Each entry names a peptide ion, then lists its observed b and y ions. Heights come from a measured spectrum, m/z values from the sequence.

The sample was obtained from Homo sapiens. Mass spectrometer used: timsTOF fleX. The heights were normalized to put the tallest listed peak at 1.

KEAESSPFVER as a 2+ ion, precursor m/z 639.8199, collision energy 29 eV
peak 329.182 0.865 = b(3);
peak 545.257 0.973 = b(5);
peak 632.289 0.986 = b(6);
peak 647.351 0.541 = y(5);
peak 821.415 0.757 = y(7);
peak 950.458 1.000 = y(8);
peak 1021.495 0.648 = y(9);
peak 1104.521 0.338 = b(10);
peak 1150.537 0.676 = y(10)

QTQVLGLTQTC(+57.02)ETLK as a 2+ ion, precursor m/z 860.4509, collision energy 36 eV
peak 457.241 1.000 = b(4);
peak 490.287 0.663 = y(4);
peak 570.325 0.626 = b(5);
peak 650.318 0.603 = y(5);
peak 740.430 0.241 = b(7);
peak 751.365 0.687 = y(6);
peak 879.424 0.482 = y(7);
peak 980.472 0.169 = y(8);
peak 1093.556 0.855 = y(9);
peak 1150.577 0.265 = y(10);
peak 1263.661 0.385 = y(11);
peak 1359.657 0.265 = b(12)

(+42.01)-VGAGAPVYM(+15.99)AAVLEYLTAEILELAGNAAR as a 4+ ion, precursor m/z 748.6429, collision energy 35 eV
peak 401.214 0.321 = y(8) 2+;
peak 457.756 0.046 = y(9) 2+;
peak 488.258 0.972 = y(5);
peak 559.295 1.000 = y(6);
peak 672.379 0.656 = y(7);
peak 721.404 0.284 = y(14) 2+;
peak 801.421 0.482 = y(8);
peak 904.423 0.445 = b(9);
peak 914.505 0.895 = y(9);
peak 1027.589 0.183 = y(10);
peak 1145.566 0.248 = b(12);
peak 1156.632 0.289 = y(11);
peak 1227.669 0.266 = y(12);
peak 1328.717 0.211 = y(13)

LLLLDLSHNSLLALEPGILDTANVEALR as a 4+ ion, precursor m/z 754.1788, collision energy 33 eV
peak 227.175 0.138 = b(2);
peak 288.203 0.074 = y(2);
peak 340.259 0.058 = b(3);
peak 351.201 0.088 = y(6) 2+;
peak 359.240 0.085 = y(3);
peak 437.243 0.106 = y(8) 2+;
peak 453.276 0.119 = b(8) 2+;
peak 453.344 0.067 = b(4);
peak 488.283 0.150 = y(4);
peak 494.757 0.163 = y(9) 2+;
peak 510.298 0.106 = b(9) 2+;
peak 551.299 0.074 = y(10) 2+;
peak 553.814 0.399 = b(10) 2+;
peak 568.370 0.117 = b(5);
peak 587.351 0.139 = y(5);
peak 607.841 0.128 = y(11) 2+;
peak 610.356 0.317 = b(11) 2+;
peak 636.351 0.105 = y(12) 2+;
peak 666.898 0.397 = b(12) 2+;
peak 681.455 0.079 = b(6);
peak 684.878 1.000 = y(13) 2+;
peak 701.394 0.698 = y(6);
peak 702.417 0.334 = b(13) 2+;
peak 749.399 0.184 = y(14) 2+;
peak 758.958 0.377 = b(14) 2+;
peak 768.487 0.141 = b(7);
peak 772.431 0.373 = y(7);
peak 805.941 0.060 = y(15) 2+;
peak 823.480 0.265 = b(15) 2+;
peak 841.460 0.086 = y(16) 2+;
peak 872.006 0.084 = b(16) 2+;
peak 873.479 0.480 = y(8);
peak 898.002 0.139 = y(17) 2+;
peak 900.517 0.193 = b(17) 2+;
peak 905.545 0.090 = b(8);
peak 957.059 0.084 = b(18) 2+;
peak 988.506 0.442 = y(9);
peak 1013.601 0.074 = b(19) 2+;
peak 1101.590 0.272 = y(10);
peak 1106.620 0.157 = b(10);
peak 1123.611 0.027 = y(21) 2+;
peak 1214.674 0.015 = y(11);
peak 1219.704 0.166 = b(11);
peak 1271.695 0.045 = y(12);
peak 1332.789 0.062 = b(12);
peak 1368.748 0.061 = y(13);
peak 1403.826 0.065 = b(13);
peak 1497.791 0.027 = y(14);
peak 1516.910 0.026 = b(14);
peak 1645.952 0.013 = b(15)

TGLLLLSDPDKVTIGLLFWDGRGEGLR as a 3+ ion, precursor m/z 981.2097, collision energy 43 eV
peak 372.709 1.000 = y(7) 2+;
peak 385.245 0.260 = b(4);
peak 498.329 0.115 = b(5);
peak 611.413 0.906 = b(6);
peak 738.391 0.948 = y(13) 2+;
peak 762.438 0.917 = b(15) 2+;
peak 818.980 0.708 = b(16) 2+;
peak 894.991 0.750 = y(16) 2+;
peak 1016.552 0.802 = y(18) 2+;
peak 1065.079 0.885 = y(19) 2+;
peak 1122.592 0.542 = y(20) 2+;
peak 1166.108 0.656 = y(21) 2+;
peak 1222.650 0.573 = y(22) 2+;
peak 1279.192 0.677 = y(23) 2+;
peak 1299.202 0.115 = b(24) 2+

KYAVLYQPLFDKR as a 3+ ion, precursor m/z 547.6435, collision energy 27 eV
peak 303.214 0.182 = y(2);
peak 363.203 0.378 = b(3);
peak 369.713 0.081 = b(6) 2+;
peak 388.227 0.253 = y(6) 2+;
peak 418.241 0.226 = y(3);
peak 433.742 0.419 = b(7) 2+;
peak 462.271 0.236 = b(4);
peak 482.269 0.263 = b(8) 2+;
peak 538.811 0.257 = b(9) 2+;
peak 565.309 1.000 = y(4);
peak 575.355 0.514 = b(5);
peak 590.330 0.216 = y(9) 2+;
peak 612.345 0.297 = b(10) 2+;
peak 639.864 0.230 = y(10) 2+;
peak 675.382 0.216 = y(11) 2+;
peak 678.393 0.260 = y(5);
peak 738.419 0.699 = b(6);
peak 756.914 0.324 = y(12) 2+;
peak 775.446 0.703 = y(6);
peak 866.477 0.483 = b(7);
peak 903.505 0.247 = y(7);
peak 1076.614 0.169 = b(9);
peak 1179.652 0.098 = y(9);
peak 1338.709 0.068 = b(11)

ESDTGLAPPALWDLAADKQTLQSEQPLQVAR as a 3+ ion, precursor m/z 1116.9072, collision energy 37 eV
peak 433.157 0.879 = b(4);
peak 603.262 0.909 = b(6);
peak 674.299 0.121 = b(7);
peak 683.420 0.667 = y(6);
peak 771.352 0.323 = b(8);
peak 1338.211 1.000 = y(24) 2+;
peak 1373.730 0.626 = y(25) 2+

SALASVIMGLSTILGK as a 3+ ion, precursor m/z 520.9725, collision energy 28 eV
peak 343.198 0.671 = b(4);
peak 430.230 0.343 = b(5);
peak 430.302 0.540 = y(4);
peak 460.268 0.467 = y(9) 2+;
peak 529.298 0.387 = b(6);
peak 618.382 0.533 = y(6);
peak 642.382 1.000 = b(7);
peak 731.466 0.555 = y(7);
peak 773.423 0.307 = b(8);
peak 788.488 0.555 = y(8);
peak 919.528 0.270 = y(9);
peak 943.528 0.460 = b(10);
peak 1032.612 0.810 = y(10)

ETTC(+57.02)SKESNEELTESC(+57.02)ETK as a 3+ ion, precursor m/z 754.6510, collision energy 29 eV
peak 377.158 0.558 = y(6) 2+;
peak 427.682 0.636 = y(7) 2+;
peak 484.224 0.566 = y(8) 2+;
peak 492.176 0.364 = b(4);
peak 519.214 0.171 = b(9) 2+;
peak 537.234 0.419 = y(4);
peak 548.745 0.628 = y(9) 2+;
peak 583.735 0.744 = b(10) 2+;
peak 624.266 0.651 = y(5);
peak 648.256 0.822 = b(11) 2+;
peak 704.798 0.651 = b(12) 2+;
peak 713.804 0.589 = y(12) 2+;
peak 753.308 0.574 = y(6);
peak 755.322 1.000 = b(13) 2+;
peak 819.844 0.830 = b(14) 2+;
peak 836.345 0.380 = b(7);
peak 854.356 0.520 = y(7);
peak 967.440 0.357 = y(8);
peak 1016.428 0.698 = y(17) 2+;
peak 1096.483 0.171 = y(9);
peak 1166.463 0.295 = b(10);
peak 1295.506 0.473 = b(11);
peak 1408.590 0.403 = b(12)

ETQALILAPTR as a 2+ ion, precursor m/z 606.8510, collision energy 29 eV
peak 359.156 0.423 = b(3);
peak 373.219 0.337 = y(3);
peak 430.193 0.446 = b(4);
peak 444.257 1.000 = y(4);
peak 543.277 0.406 = b(5);
peak 557.341 0.428 = y(5);
peak 656.361 0.149 = b(6);
peak 670.425 0.537 = y(6);
peak 769.445 0.309 = b(7);
peak 783.509 0.554 = y(7);
peak 854.546 0.594 = y(8);
peak 982.604 0.200 = y(9)

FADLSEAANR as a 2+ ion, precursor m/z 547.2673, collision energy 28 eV
peak 219.113 0.252 = b(2);
peak 334.140 0.164 = b(3);
peak 360.199 0.287 = y(3);
peak 431.236 0.378 = y(4);
peak 447.224 0.706 = b(4);
peak 534.256 0.196 = b(5);
peak 560.279 0.231 = y(5);
peak 647.311 0.500 = y(6);
peak 663.298 0.329 = b(6);
peak 734.336 0.042 = b(7);
peak 760.395 0.122 = y(7);
peak 875.422 1.000 = y(8);
peak 946.459 0.217 = y(9)

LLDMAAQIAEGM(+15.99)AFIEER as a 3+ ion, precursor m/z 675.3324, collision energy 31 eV
peak 227.175 0.415 = b(2);
peak 304.162 0.604 = y(2);
peak 342.202 0.268 = b(3);
peak 433.204 0.415 = y(3);
peak 456.218 0.494 = y(7) 2+;
peak 473.243 0.408 = b(4);
peak 544.280 0.494 = b(5);
peak 546.288 0.591 = y(4);
peak 549.250 0.433 = y(9) 2+;
peak 584.769 0.488 = y(10) 2+;
peak 615.317 0.896 = b(6);
peak 693.357 1.000 = y(5);
peak 743.376 0.396 = b(7);
peak 764.394 0.774 = y(6);
peak 856.460 0.427 = b(8);
peak 911.429 0.122 = y(7);
peak 927.497 0.787 = b(9);
peak 968.451 0.372 = y(8);
peak 1056.539 0.201 = b(10);
peak 1097.493 0.872 = y(9);
peak 1113.561 0.342 = b(11);
peak 1168.530 0.537 = y(10);
peak 1409.673 0.281 = y(12);
peak 1480.710 0.091 = y(13)